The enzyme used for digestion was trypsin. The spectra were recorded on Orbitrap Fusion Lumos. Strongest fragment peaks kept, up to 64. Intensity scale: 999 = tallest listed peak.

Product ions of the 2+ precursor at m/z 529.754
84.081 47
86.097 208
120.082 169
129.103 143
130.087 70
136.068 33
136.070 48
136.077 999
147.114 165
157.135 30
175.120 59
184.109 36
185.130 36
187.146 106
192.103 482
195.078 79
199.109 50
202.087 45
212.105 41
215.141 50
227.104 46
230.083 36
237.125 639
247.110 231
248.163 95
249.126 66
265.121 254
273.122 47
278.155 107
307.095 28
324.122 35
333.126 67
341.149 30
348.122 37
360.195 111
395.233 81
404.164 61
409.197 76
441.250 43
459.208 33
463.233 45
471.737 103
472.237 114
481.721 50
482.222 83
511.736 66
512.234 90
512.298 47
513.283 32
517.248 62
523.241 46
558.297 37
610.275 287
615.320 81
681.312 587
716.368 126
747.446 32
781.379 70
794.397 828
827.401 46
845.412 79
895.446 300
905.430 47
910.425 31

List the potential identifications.
YTLASNMMK (confidence 99%)

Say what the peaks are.
ion	m/z
Imm-Y	136.077
y7	794.397
a2	237.125
y6	681.312
y8	895.446
y5	610.275
b2	265.121
b2-H2O	247.110
Imm-L/I	86.097
y1	147.114
y1-H2O	129.103
b3-H2O	360.195
y2	278.155
TL-CO internal	187.146
y3	409.197
y1-NH3	130.087
SNM internal	333.126
ASNM internal	404.164
TL internal	215.141
Imm-K-NH3	84.081
ASN internal	273.122
y4	523.241
LA internal	185.130
LA-CO internal	157.135

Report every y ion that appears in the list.
y1, y2, y3, y4, y5, y6, y7 and y8.

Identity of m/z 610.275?
The ion observed at m/z 610.275 is y5. It represents the last 5 residues (SNMMK), charge 1+.

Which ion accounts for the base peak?
m/z 136.077 is identified as Imm-Y, representing the immonium ion of tyrosine.